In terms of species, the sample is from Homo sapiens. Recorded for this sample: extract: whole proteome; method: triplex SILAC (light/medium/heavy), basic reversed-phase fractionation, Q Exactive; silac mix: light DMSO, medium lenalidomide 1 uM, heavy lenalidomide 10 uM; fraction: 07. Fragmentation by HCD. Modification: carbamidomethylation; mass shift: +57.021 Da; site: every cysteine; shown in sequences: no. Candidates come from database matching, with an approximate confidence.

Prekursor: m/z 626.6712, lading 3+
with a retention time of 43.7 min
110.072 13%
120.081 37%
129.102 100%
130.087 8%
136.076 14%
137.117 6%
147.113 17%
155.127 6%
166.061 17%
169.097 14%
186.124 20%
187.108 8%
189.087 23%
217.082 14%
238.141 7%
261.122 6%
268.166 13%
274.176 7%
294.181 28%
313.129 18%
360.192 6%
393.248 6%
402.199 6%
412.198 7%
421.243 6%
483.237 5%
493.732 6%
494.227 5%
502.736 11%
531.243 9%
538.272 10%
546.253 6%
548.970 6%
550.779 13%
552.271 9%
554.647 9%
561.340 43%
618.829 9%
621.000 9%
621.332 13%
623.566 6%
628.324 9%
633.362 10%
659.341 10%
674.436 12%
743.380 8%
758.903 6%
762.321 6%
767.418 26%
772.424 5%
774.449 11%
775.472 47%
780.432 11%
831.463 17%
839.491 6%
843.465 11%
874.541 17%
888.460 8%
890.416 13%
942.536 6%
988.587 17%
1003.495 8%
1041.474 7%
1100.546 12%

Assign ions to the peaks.
147.11 → y(1) +K
294.18 → y(2) +F
393.25 → y(3) +V
561.34 → y(5) +PA
775.47 → y(7) +TL
874.54 → y(8) +V
988.59 → y(9) +N
767.42 → y(15)++
831.46 → y(16)++ +K
554.65 → y(16)+++
217.08 → b(2) +SE
402.20 → b(4) +KG
531.24 → b(5) +E
762.32 → b(8) +SSG
890.42 → b(9) +K
502.74 → b(10)++ +N
552.27 → b(11)++ +V
659.34 → b(13)++ +TL
743.38 → b(15)++ +PA
129.10 → y(1)-H2O
130.09 → y(1)-NH3
758.90 → y(15)-NH3++
493.73 → b(10)-H2O++
494.23 → b(10)-NH3++
189.09 → a(2)
621.00 → p-NH3+++
169.10 → internal-PA
186.12 → internal-KG
268.17 → internal-PAV
120.08 → imm F
621.33 → p-NH3+++ isotope

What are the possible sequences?
1. SEKGESSGKNVTLPAVFK: 99%